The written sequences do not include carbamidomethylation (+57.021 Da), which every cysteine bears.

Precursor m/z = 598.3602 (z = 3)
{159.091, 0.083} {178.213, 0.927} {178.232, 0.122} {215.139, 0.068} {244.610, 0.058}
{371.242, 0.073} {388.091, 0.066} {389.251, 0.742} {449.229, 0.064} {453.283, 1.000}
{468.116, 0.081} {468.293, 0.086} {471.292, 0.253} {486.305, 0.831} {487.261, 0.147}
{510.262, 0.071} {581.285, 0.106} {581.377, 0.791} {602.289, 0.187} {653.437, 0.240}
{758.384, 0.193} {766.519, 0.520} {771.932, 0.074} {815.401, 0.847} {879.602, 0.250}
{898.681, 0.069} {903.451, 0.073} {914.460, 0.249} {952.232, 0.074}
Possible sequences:
- K[GG]ALLLLLVGGVDQSPR - 0.90
Formula: C80H141N23O23
Mass error: +0.9 ppm
Bond coverage: 7 of 15
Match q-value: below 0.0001
From protein: DNA replication licensing factor MCM7 (MCM7, P33993)
Stretches of unproven order: K1-L5, G10-V11, Q13-R16
Fragment matches:
{159.091, 0.083} [n/a] {178.213, 0.927} [n/a] {178.232, 0.122} [n/a] {215.139, 0.068} [n/a] {244.610, 0.058} [n/a]
{371.242, 0.073} [n/a] {388.091, 0.066} [n/a] {389.251, 0.742} [n/a] {449.229, 0.064} [y9-NH3++] {453.283, 1.000} [n/a]
{468.116, 0.081} [n/a] {468.293, 0.086} [n/a] {471.292, 0.253} [n/a] {486.305, 0.831} [n/a] {487.261, 0.147} [y4]
{510.262, 0.071} [n/a] {581.285, 0.106} [n/a] {581.377, 0.791} [n/a] {602.289, 0.187} [y5] {653.437, 0.240} [b5]
{758.384, 0.193} [y7] {766.519, 0.520} [b6] {771.932, 0.074} [n/a] {815.401, 0.847} [y8] {879.602, 0.250} [b7]
{898.681, 0.069} [n/a] {903.451, 0.073} [n/a] {914.460, 0.249} [y9] {952.232, 0.074} [n/a]

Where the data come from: Material from Homo sapiens was analysed. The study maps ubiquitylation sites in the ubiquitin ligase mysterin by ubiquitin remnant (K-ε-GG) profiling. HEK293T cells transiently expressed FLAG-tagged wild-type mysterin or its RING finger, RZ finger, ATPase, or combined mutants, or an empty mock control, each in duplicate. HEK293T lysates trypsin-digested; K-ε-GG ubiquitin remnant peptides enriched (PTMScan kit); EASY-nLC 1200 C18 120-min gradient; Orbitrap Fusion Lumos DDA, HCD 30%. Conditions of this sample: strain: HEK293T; material: cells; genotype: mysterin wild type overexpression; extract: K-ε-GG ubiquitin remnant peptide enrichment. Digest: trypsin. Instrument used: Orbitrap Fusion Lumos. Fragmentation used: HCD.